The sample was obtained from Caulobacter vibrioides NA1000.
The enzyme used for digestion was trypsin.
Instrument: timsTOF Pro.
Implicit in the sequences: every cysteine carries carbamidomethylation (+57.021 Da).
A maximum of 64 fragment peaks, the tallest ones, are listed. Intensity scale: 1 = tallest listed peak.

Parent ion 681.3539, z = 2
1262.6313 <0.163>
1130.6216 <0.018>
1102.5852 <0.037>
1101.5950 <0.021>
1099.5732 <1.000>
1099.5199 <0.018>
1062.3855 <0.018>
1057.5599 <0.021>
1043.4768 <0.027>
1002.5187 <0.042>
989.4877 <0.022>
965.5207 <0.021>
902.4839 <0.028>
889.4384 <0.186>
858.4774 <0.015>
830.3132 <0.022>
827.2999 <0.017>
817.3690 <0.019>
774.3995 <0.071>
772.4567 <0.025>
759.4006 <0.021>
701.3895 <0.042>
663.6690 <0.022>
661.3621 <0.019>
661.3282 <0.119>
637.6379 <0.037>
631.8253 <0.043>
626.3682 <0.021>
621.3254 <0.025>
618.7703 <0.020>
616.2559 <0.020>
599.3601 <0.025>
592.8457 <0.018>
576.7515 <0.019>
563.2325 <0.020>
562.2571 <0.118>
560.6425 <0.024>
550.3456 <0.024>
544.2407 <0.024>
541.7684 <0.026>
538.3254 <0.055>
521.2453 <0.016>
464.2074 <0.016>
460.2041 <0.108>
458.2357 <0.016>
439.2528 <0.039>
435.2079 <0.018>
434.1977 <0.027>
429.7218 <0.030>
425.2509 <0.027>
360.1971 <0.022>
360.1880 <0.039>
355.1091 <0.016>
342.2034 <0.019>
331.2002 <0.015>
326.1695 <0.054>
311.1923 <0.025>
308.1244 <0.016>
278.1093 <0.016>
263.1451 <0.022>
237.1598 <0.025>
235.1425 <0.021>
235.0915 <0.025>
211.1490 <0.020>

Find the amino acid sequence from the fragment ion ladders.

Given a precursor m/z of 681.3539 and a charge of 2+, the neutral mass equals 1360.693 Da.

From the C-terminus, the y series, with water plus one proton (19.018) as its origin:
y? 434.1977: +415.1799 = a gap, not read here
y? 562.2571: +128.0594 = Q
y? 661.3282: +99.0711 = V
y? 774.3995: +113.0713 = L/I
y? 889.4384: +115.0389 = D
y? 1002.5187: +113.0803 = L/I
y? 1099.5732: +97.0545 = P
y? 1262.6313: +163.0581 = Y
Subtracting the last y ion from MH+: 99.07 = V

b-ion series, N-terminus onward, starting at 1.007 (a proton):
b? 360.1880: +359.1807 = a gap, not read here
b? 701.3895: +341.2015 = a gap, not read here

What the steps support is VYPLDLVQ<gap 415.1799>; they leave the rest open. I and L are not distinguished.

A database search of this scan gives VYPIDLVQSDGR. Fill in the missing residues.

415.1799: SDGR, 415.182 by calculation
The peptide's calculated mass is 1360.699 Da.

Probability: 0.99
Peak annotations:
| m/z | ion |
|---|---|
| 235.1425 | a2 |
| 326.1695 | PID internal |
| 342.2034 | IDL internal |
| 360.1880 | b3 |
| 434.1977 | y4 |
| 439.2528 | PIDL internal |
| 538.3254 | PIDLV internal |
| 541.7684 | y10-17^2 |
| 544.2407 | y5-18 |
| 562.2571 | y5 |
| 631.8253 | y11^2 |
| 661.3282 | y6 |
| 701.3895 | b6 |
| 774.3995 | y7 |
| 889.4384 | y8 |
| 1002.5187 | y9 |
| 1099.5732 | y10 |
| 1262.6313 | y11 |